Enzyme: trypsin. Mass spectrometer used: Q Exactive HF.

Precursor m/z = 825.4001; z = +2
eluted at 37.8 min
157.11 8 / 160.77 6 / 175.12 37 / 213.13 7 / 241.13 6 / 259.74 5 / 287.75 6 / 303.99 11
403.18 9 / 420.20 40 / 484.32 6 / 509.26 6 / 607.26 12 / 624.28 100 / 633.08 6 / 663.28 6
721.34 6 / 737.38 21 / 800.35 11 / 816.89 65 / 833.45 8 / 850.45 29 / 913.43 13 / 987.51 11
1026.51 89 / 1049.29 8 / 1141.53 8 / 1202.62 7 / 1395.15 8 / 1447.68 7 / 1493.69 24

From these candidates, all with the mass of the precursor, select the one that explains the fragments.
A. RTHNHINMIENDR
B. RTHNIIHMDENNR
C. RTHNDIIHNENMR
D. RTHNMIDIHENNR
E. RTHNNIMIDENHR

C
The matched b and y ions number 4 for A, 4 for B, 13 for C, 4 for D and 4 for E.

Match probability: 0.99
Labelled peaks:
* 157.11 = y1-H2O
* 175.12 = y1
* 241.13 = b2-NH3
* 403.18 = y3-NH3
* 420.20 = y3
* 509.26 = b4
* 607.26 = b5-NH3
* 624.28 = b5
* 663.28 = y5
* 737.38 = b6
* 800.35 = y6
* 816.89 = prec-NH3++
* 850.45 = b7
* 913.43 = y7
* 987.51 = b8
* 1026.51 = y8
* 1141.53 = y9
* 1493.69 = y12